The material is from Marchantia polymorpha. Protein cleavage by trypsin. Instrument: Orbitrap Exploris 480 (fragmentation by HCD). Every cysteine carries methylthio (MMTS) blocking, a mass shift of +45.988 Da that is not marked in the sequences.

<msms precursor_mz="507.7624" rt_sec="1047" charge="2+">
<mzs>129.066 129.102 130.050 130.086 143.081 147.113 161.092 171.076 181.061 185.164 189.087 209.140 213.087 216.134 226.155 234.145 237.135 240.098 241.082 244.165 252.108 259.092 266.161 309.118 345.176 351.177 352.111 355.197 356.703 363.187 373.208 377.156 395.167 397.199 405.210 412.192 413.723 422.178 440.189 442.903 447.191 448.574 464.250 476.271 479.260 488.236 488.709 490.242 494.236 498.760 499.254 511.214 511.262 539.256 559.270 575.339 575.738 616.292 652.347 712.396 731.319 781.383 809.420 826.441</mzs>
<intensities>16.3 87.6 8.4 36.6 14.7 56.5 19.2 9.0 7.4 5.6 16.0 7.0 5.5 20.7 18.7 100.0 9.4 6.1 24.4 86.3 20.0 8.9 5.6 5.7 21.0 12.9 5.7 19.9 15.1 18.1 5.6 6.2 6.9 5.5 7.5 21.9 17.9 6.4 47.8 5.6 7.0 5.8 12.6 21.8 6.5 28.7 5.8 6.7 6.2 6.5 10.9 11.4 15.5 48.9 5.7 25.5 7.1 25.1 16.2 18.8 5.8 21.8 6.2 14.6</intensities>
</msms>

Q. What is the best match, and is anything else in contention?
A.
1. STNHVIESK, 0.99

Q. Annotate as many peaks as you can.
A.
129.102 y1-18
130.086 y1-17
147.113 y1
161.092 a2
171.076 b2-18
189.087 b2
209.140 HV-28 internal
216.134 y2-18
234.145 y2
237.135 HV internal
252.108 NH internal
345.176 y3-18
351.177 NHV internal
356.703 y6(2+)
363.187 y3
405.210 y7-17(2+)
412.192 a4
413.723 y7(2+)
422.178 b4-18
440.189 b4
464.250 y8(2+)
476.271 y4
479.260 HVIE internal
498.760 p-18(2+)
499.254 p-17(2+)
511.262 a5
539.256 b5
575.339 y5
712.396 y6
781.383 b7
809.420 y7-17
826.441 y7

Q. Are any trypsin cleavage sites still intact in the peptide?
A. Count: 0.